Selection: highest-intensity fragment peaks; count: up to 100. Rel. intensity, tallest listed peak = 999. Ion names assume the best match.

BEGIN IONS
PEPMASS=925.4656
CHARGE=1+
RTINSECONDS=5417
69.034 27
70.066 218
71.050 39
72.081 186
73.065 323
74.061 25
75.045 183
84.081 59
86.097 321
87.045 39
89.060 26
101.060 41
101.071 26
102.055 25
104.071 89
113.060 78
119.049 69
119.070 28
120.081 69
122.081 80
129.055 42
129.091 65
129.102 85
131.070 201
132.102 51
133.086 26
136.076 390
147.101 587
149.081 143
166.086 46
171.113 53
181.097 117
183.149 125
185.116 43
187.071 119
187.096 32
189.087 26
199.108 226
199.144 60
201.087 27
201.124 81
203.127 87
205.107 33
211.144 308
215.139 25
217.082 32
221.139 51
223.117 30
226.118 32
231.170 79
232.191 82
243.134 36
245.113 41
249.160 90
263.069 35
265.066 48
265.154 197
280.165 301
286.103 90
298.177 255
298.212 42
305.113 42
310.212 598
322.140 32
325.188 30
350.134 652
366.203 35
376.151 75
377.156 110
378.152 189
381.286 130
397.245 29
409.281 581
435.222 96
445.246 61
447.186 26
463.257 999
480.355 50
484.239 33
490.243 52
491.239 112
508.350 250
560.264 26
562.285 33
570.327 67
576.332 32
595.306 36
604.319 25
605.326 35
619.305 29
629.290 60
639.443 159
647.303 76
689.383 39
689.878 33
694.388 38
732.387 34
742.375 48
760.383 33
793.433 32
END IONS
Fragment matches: 166.09 -> y1, 265.15 -> y2, 366.20 -> y3, 463.26 -> y4, 576.33 -> y5, 187.07 -> b2, 350.13 -> b3, 560.26 -> b5, 760.38 -> b7, 445.25 -> y4-H2O, 742.38 -> b7-H2O, 322.14 -> a3, 732.39 -> a7, 280.17 -> internal PTV-H2O, 298.18 -> internal PTV, 70.07 -> P immonium, 72.08 -> V immonium, 74.06 -> T immonium, 86.10 -> L/I immonium, 102.06 -> E immonium, 120.08 -> F immonium, 136.08 -> Y immonium
Peptide call: GEYIPTVF 99%
Modifications: none
Formula: C45H64N8O13
Calculated monoisotopic mass: 924.4593 Da
Precursor error: -1.0 ppm
Matched intensity: 36%
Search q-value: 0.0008
Neutral mass: 924.458 Da

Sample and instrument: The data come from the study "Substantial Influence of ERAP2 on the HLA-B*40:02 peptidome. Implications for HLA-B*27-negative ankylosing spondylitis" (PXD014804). The sample analysed here came from Homo sapiens. Experimental condition: strain: HMy2.C1R transfected with HLA-B*40:02; material: B lymphoblastoid cells; extract: HLA class I-bound peptides (W6/32 immunoaffinity, acid elution). The peptides were measured without protease digestion. Acquisition details: instrument Q Exactive, fragmentation HCD.